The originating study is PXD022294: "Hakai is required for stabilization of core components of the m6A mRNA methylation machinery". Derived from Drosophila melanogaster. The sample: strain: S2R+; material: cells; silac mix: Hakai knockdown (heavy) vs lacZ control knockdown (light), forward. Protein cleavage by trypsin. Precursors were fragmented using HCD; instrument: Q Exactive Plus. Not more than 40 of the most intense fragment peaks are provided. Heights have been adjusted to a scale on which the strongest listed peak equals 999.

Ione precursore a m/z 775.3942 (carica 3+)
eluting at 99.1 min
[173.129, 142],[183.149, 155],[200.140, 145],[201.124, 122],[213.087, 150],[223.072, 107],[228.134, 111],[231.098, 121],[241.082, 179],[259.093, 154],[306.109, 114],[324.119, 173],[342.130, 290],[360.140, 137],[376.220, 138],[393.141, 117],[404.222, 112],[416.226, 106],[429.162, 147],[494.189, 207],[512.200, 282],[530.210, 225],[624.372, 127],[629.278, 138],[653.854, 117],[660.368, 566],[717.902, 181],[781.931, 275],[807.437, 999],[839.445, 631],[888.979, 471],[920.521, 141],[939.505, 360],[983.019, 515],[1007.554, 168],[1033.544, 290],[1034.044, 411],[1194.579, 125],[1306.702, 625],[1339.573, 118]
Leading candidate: (+42.01)-ESTSTVDGAKPTTSIFGNISAAK, highly likely, 85%
PTMs: acetylation on the N-terminus
Formula: C99H162N26O38
Monoisotopic mass: 2323.1543 Da
Error: +2.8 ppm
Cleavages seen: 13 of 22
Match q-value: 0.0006
Source protein: Nuclear pore complex protein Nup50 (Nup50, Q7K0D8)
Location: 149-171
Measured neutral mass: 2323.161 Da
Residues the ladder does not order: E1-S2, G8-A9, P11-T13, G17-I19, S20-K23
Peak assignments: 376.220 -> y4 | 660.368 -> y7 | 807.437 -> y8 | 404.222 -> y8(2+) | 920.521 -> y9 | 1007.554 -> y10 | 1306.702 -> y13 | 653.854 -> y13(2+) | 717.902 -> y14(2+) | 781.931 -> y16(2+) | 839.445 -> y17(2+) | 888.979 -> y18(2+) | 939.505 -> y19(2+) | 983.019 -> y20(2+) | 1033.544 -> y21(2+) | 259.093 -> b2 | 360.140 -> b3 | 200.140 -> y2-H2O | 201.124 -> y2-NH3 | 241.082 -> b2-H2O | 342.130 -> b3-H2O | 429.162 -> b4-H2O | 530.210 -> b5-H2O | 629.278 -> b6-H2O | 231.098 -> a2 | 228.134 -> int. NI | 1034.044 -> y21(2+) M+1